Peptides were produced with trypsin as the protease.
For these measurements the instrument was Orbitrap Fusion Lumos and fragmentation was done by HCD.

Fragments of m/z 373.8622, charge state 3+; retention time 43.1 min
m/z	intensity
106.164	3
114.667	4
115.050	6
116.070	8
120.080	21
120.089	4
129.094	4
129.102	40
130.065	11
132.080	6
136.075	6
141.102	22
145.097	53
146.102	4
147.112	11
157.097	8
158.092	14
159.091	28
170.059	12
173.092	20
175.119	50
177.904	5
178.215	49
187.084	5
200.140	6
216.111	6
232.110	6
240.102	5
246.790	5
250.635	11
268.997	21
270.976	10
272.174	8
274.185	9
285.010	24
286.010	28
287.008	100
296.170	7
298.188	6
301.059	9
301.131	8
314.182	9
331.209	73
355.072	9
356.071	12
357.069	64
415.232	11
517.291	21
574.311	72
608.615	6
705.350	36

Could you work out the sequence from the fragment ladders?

Since the precursor at m/z 373.8622 has charge 3+, its neutral mass is 1118.565 Da.

The y ions, taken from the C-terminus, build up from water plus a proton (19.018):
y1 175.119: +156.101 = R
y2 274.185: +99.066 = V
y3 331.209: +57.024 = G
y4 517.291: +186.082 = W
y5 574.311: +57.020 = G
y6 705.350: +131.039 = M
Going from the last y ion to the whole peptide (MH+): 414.22 = a gap, left open

For the b series, read from the N-terminus and start from a proton (1.007):
b2 173.092: +172.085 = a gap, perhaps A + T
b ion 415.232: +242.140 = a gap, perhaps E + L/I, or K + N

These steps get as far as <172.085><242.140>MGWGVR, leaving the gaps open.

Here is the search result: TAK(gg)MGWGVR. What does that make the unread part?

TA weighs 172.085, for the gap of 172.085.
K(gg) weighs 242.138, for the gap of 242.140.
Whole peptide: calculated 1118.565 Da, measured 1118.565.

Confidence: firm
Assignments: {"y1": 175.12, "y2": 274.19, "y3": 331.21, "y4": 517.29, "y5": 574.31, "y6": 705.35, "b2": 173.09, "b3": 415.23, "y1-17": 158.09, "y3-17": 314.18, "y4-17^2": 250.64, "a2": 145.10, "internal GV-28": 129.10, "internal GV": 157.10, "internal GWG": 301.13, "imm W": 159.09}